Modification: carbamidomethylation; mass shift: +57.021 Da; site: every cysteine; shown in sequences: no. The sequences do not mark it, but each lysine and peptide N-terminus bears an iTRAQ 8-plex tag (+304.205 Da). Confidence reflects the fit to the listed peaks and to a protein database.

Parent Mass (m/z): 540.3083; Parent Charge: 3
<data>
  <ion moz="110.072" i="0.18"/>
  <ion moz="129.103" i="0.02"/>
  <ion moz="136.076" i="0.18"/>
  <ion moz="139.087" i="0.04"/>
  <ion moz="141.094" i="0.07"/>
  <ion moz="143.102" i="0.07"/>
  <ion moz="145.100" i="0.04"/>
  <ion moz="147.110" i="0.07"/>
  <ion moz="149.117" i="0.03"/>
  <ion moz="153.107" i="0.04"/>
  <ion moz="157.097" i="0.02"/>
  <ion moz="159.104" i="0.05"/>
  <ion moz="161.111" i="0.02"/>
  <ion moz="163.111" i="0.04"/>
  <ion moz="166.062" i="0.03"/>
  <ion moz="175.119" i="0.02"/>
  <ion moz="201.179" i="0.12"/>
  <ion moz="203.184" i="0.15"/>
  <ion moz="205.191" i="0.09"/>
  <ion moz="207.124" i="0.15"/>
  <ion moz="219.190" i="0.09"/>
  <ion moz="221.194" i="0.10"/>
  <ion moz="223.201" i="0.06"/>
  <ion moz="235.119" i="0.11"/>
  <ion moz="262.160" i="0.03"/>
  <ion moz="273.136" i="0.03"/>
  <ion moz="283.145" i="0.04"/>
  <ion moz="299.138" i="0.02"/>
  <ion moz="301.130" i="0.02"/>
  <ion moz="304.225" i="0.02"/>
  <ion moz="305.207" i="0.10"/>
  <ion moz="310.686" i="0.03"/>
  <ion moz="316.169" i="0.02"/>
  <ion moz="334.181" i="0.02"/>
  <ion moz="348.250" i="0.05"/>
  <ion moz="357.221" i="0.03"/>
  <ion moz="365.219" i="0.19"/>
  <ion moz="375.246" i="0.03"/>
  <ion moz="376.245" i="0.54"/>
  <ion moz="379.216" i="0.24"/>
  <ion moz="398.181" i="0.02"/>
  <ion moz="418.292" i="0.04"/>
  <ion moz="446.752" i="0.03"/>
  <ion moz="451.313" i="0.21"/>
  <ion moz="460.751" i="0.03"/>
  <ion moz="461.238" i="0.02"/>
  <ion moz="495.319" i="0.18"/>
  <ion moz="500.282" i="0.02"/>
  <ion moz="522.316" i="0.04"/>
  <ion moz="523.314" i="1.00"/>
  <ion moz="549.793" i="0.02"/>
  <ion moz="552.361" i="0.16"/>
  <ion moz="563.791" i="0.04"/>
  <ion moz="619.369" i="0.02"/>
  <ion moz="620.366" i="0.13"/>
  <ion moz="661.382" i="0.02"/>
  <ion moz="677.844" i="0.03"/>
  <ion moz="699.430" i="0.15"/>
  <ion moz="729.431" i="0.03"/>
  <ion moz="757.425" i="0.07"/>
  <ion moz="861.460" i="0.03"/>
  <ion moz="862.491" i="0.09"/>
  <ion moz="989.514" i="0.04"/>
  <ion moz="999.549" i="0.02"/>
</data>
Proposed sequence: AFPHYFTK
ID confidence: very high, 99%
Elemental formula: C65[13C]14H115N17[15N]2O17
Monoisotopic mass: 1617.9129 Da
Share of listed intensity explained: 63%
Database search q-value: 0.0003
From protein: Cytochrome b-c1 complex subunit 8 (UQCRQ, A0A8D0SHY6)
Protein positions: 26-33
Residues the ladder does not order: none
Peak annotations: immonium H (110.072); immonium Y (136.076); PH-CO internal (207.124); PH internal (235.119); a1 (348.250); b1 (376.245); b4 2+ (379.216); PHY internal (398.181); y1 (451.313); b5 2+ (460.751); a2 (495.319); y5 2+ (500.282); b2 (523.314); y2 (552.361); b3 (620.366); y3 (699.430); a4 (729.431); b4 (757.425); y4 (862.491); y5 (999.549)

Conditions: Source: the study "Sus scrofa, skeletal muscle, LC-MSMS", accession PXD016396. Derived from Sus scrofa domesticus. Experimental condition: run type: fraction series; strain: Duroc x Landrace x Large White crossbred; material: longissimus dorsi skeletal muscle; multiplexed diets: control (1.31% lysine), lysine deficiency (0.83% lysine), lysine rescue, pooled reference; fraction: 8. Proteolytic enzyme: trypsin. Data were collected with HCD fragmentation on Orbitrap Fusion.